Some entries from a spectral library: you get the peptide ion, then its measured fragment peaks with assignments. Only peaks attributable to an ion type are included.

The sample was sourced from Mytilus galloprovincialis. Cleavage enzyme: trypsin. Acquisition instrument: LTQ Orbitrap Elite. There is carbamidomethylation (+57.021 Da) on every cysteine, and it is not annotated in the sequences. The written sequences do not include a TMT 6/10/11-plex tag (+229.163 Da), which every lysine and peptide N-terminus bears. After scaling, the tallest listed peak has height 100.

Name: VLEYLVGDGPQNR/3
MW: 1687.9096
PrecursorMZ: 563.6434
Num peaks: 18
101.070 3 imm(Q)
136.076 23 imm(Y)
175.119 9 y1
230.170 13 whole tag
301.243 13 a1
329.238 21 b1
442.323 19 b2
514.270 6 y4
543.369 14 a3
554.268 4 y5-NH3
571.296 41 y5
571.365 100 b3
686.320 8 y6
706.433 15 a4
734.429 52 b4
743.343 21 y7
842.407 15 y8
847.510 13 b5
Assignment confidence: 0.99